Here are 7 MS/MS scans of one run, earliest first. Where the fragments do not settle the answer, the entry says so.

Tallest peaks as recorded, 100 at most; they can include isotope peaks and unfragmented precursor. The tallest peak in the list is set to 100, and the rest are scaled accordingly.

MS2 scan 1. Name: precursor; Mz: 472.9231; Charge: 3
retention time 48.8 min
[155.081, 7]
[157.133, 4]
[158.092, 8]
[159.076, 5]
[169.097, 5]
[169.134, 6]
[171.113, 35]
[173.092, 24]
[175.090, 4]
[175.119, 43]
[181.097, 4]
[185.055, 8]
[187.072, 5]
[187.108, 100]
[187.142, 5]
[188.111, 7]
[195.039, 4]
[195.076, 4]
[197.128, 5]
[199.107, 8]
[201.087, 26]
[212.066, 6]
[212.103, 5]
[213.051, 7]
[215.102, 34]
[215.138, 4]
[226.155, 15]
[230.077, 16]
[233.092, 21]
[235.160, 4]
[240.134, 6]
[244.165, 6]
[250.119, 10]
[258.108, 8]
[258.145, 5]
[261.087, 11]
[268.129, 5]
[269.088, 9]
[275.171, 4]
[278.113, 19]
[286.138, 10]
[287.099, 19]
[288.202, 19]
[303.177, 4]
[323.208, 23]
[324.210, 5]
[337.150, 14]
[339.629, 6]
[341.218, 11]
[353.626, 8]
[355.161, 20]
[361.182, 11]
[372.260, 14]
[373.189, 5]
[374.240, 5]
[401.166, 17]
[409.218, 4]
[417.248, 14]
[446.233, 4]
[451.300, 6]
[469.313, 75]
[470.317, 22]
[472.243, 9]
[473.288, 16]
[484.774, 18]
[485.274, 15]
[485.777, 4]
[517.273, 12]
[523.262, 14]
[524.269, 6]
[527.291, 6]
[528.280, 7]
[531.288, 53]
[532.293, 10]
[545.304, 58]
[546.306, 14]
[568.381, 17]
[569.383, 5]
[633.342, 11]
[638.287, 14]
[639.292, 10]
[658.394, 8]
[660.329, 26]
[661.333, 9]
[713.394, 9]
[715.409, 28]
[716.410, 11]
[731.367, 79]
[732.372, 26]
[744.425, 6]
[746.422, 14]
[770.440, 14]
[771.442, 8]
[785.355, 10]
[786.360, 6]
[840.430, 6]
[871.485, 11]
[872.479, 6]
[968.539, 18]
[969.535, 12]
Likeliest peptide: not identified
Part of the spectrum fits: AVYNPTSDVPPKK, charge 3, m/z 472.59; its peaks: b2 171.113; y3 372.260; y4 469.313; y5 568.381; y7 770.440; y8 871.485; y9 968.539

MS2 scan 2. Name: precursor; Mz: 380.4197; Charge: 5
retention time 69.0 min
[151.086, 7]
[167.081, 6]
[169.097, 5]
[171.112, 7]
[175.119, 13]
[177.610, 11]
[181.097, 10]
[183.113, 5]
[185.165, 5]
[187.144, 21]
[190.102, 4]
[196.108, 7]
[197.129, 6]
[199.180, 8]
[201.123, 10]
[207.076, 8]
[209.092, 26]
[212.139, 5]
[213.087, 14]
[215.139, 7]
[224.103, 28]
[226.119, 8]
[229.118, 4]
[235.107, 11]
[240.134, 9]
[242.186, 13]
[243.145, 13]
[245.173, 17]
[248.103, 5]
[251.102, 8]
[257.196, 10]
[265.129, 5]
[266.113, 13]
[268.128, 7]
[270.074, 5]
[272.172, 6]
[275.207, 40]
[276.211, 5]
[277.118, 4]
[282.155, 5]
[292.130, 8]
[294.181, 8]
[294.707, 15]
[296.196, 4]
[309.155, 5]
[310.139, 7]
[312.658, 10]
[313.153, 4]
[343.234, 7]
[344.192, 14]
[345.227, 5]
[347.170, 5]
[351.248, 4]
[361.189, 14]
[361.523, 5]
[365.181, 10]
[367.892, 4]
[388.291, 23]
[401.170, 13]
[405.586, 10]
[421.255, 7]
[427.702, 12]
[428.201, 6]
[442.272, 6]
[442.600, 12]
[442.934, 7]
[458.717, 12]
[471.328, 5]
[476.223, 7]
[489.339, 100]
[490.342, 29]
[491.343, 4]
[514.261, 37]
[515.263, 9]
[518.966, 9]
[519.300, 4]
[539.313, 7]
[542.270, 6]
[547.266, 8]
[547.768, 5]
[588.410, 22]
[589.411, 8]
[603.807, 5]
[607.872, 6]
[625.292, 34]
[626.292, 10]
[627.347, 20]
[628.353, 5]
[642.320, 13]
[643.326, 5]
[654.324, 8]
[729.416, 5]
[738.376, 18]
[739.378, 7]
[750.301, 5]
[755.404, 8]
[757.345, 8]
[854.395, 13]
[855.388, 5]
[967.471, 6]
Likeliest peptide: none found

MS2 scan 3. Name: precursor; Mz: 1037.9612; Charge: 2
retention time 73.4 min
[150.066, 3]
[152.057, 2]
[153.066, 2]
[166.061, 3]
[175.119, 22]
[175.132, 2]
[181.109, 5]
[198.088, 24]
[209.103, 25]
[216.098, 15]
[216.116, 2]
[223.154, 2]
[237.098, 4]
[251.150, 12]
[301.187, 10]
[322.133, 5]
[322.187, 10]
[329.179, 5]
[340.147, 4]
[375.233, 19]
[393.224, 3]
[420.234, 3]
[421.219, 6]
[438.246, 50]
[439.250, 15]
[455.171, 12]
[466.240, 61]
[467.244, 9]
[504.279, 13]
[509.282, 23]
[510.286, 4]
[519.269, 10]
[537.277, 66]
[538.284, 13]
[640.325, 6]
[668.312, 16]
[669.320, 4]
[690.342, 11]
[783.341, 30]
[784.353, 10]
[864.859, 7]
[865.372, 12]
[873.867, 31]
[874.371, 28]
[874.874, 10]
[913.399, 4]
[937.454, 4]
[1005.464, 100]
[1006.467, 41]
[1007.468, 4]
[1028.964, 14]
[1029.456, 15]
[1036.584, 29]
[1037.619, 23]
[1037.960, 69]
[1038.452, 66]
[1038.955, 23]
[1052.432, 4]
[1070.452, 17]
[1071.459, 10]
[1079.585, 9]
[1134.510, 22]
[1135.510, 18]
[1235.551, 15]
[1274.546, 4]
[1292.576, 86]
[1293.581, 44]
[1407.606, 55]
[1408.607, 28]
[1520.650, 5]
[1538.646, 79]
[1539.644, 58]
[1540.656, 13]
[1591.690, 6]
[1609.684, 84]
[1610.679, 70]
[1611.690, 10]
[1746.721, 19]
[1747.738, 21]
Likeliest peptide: GSALHAMNGTEPSMGEESIR picked at isotope +1 [90%]
Modifications: none | Intensity explained: 49% | Order not fixed by the main ion series: G1-A3, P12-M14, G15-E16, S18-I19
Peak annotations: y1 175.119; y3 375.233; y4 504.279; y6 690.342; y9 1005.464; y10 1134.510; y11 1235.551; y12 1292.576; b3 216.098; b4 329.179; b5 466.240; b6 537.277; b7 668.312; y12-H2O 1274.546; y14-NH3 1520.650; y15-NH3 1591.690; y16-NH3²⁺ 864.859; b3-H2O 198.088; b6-H2O 519.269; b11-NH3 1052.432; a4 301.187; a5 438.246; a6 509.282; a7 640.325; p-NH3²⁺ 1028.964; internal HA-CO 181.109; internal HA 209.103; internal LH-CO 223.154; internal LH 251.150; internal ALH 322.187; internal ALHA 393.224; a5 iso1 439.250; b5 iso1 467.244; a6 iso1 510.286; b6 iso1 538.284; b7 iso1 669.320; y9 iso1 1006.467; y9 iso2 1007.468; y10 iso1 1135.510; y12 iso1 1293.581

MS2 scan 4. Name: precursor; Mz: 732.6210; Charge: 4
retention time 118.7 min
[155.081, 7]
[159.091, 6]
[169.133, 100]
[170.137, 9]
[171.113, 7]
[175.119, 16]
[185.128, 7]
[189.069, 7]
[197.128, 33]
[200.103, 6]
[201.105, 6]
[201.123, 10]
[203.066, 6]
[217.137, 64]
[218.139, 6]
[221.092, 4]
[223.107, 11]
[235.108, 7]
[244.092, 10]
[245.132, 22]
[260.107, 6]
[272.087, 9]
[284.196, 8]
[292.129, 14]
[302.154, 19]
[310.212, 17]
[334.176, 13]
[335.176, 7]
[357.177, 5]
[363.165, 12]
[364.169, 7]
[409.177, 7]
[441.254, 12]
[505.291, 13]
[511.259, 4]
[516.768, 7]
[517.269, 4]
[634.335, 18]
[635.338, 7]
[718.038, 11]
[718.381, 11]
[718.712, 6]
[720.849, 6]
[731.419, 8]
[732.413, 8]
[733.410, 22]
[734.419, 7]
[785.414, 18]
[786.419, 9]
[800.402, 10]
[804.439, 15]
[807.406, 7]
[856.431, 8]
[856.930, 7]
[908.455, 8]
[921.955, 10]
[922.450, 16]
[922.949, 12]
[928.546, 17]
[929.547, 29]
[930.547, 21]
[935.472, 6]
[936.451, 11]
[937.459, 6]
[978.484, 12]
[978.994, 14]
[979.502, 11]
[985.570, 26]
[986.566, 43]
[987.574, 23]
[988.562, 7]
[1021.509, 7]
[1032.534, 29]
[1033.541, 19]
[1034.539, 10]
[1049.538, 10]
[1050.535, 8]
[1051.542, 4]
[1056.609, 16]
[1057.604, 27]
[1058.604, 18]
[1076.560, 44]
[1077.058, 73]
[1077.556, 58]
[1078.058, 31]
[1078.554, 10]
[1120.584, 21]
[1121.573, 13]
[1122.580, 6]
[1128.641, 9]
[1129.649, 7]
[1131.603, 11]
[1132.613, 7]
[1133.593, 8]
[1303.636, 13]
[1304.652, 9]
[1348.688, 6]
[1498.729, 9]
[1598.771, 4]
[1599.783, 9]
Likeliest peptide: not identified

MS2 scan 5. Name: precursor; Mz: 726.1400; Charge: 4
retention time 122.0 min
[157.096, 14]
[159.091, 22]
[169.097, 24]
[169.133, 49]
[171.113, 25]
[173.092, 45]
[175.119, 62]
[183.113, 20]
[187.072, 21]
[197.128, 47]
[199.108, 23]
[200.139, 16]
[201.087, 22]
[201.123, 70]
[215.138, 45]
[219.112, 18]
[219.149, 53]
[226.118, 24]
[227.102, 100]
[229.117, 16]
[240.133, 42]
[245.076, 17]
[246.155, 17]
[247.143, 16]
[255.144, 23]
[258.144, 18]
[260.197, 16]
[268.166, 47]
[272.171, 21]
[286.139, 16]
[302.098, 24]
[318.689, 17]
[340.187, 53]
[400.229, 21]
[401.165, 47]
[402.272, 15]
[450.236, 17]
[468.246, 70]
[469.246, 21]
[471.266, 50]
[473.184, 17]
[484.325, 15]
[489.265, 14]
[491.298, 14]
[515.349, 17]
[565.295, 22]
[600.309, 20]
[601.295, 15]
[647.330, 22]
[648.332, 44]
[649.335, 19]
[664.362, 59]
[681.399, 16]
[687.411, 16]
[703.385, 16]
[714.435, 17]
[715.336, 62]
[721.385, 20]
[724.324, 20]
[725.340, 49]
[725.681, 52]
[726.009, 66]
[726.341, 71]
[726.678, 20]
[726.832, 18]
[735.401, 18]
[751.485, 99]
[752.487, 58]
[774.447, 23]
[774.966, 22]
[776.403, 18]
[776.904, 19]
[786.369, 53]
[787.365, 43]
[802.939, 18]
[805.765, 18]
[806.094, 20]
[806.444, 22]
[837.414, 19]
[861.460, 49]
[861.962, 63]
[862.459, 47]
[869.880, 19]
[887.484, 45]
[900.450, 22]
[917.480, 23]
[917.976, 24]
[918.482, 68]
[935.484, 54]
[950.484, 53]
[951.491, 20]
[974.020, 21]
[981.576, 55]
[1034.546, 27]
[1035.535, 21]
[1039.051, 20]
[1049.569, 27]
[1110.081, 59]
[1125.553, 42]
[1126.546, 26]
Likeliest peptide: unknown

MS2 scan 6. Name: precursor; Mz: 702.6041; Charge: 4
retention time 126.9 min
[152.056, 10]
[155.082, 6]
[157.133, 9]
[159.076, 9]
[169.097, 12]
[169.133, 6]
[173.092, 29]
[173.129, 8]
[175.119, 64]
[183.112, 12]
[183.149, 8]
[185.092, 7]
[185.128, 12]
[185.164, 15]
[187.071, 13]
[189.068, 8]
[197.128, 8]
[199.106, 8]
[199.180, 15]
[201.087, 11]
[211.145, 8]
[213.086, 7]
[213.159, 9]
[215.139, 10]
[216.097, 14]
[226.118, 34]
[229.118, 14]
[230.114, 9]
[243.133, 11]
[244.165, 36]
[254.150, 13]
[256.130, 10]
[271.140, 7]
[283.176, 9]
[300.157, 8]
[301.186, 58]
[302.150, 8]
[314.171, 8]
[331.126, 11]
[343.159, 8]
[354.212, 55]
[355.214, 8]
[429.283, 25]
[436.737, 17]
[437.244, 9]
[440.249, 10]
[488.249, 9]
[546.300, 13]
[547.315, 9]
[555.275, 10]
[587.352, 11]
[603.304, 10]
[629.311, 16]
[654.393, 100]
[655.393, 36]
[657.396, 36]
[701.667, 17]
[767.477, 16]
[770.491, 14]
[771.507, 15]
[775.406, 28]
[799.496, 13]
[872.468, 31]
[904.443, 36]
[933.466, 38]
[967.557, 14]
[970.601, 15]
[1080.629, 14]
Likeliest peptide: unidentified

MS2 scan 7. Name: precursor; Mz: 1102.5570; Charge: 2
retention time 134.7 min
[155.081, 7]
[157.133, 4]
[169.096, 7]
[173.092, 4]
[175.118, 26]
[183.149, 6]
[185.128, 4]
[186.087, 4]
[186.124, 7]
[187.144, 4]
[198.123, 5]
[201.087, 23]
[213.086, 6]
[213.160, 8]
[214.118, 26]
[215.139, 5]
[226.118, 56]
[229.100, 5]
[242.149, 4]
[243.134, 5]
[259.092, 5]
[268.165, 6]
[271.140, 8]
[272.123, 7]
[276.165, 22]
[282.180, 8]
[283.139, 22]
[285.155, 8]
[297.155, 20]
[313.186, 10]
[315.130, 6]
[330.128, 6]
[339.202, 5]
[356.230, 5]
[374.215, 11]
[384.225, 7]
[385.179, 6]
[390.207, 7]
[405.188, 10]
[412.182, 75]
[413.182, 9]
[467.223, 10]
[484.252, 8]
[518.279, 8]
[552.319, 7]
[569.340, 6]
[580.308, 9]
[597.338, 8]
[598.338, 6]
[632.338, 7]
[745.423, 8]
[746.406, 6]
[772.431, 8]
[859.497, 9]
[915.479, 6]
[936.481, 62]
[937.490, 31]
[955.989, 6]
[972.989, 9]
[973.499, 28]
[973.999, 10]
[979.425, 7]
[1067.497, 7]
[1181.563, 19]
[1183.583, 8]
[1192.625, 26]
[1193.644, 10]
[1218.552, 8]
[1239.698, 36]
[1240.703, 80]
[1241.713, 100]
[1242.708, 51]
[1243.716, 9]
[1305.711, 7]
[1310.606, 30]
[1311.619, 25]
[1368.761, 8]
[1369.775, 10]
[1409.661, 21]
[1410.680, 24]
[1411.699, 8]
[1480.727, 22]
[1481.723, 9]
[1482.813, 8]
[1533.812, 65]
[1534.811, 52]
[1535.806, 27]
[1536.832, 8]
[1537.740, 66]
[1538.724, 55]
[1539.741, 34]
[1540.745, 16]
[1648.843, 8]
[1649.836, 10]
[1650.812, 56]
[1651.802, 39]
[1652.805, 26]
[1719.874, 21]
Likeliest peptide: no peptide assigned

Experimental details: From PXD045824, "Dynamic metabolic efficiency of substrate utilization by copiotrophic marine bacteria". The study covers Alteromonas macleodii and Ruegeria pomeroyi DSS-3. Conditions of this sample: strain: DSS-3; material: cells; medium: acetate. The digesting enzyme was trypsin. The experiment used Orbitrap Fusion as its mass spectrometer.